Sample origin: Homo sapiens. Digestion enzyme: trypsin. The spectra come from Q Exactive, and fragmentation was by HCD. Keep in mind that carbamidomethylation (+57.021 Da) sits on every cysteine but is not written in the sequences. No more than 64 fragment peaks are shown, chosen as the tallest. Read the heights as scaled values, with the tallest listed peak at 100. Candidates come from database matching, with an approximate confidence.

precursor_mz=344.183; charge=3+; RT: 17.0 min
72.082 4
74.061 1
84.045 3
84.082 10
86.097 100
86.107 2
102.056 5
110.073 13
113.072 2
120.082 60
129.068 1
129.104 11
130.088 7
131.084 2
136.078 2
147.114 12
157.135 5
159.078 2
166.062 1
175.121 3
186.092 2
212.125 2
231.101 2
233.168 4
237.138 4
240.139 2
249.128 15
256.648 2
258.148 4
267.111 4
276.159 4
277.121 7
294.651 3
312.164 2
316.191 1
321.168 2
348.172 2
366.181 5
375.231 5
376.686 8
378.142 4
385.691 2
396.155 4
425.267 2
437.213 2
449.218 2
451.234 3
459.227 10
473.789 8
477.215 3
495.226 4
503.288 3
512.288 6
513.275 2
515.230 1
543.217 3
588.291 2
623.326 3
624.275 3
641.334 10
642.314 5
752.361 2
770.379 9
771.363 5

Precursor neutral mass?
1029.527 Da. Working: subtract the proton mass 1.00728 from the m/z, then multiply by 3.

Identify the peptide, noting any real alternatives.
LFAPDPENK
Assignment confidence: 90%

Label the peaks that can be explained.
y1+: 147.114
y1++: 74.061
y2++: 131.084
y7++: 385.691
y8++: 459.227
b6+: 641.334
b7+: 770.379
y1-H2O+: 129.104
y1-NH3+: 130.088
y7-H2O++: 376.686
b6-H2O+: 623.326
b7-H2O+: 752.361
a2+: 233.168
imm. E-H2O: 84.045
imm. K-NH3: 84.082
imm. L/I: 86.097
imm. E: 102.056
imm. F: 120.082

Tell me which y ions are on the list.
y1, y2, y7 and y8.

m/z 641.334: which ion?
m/z 641.334 is labelled b6+, which refers to the first 6 residues (LFAPDP), charge 1+.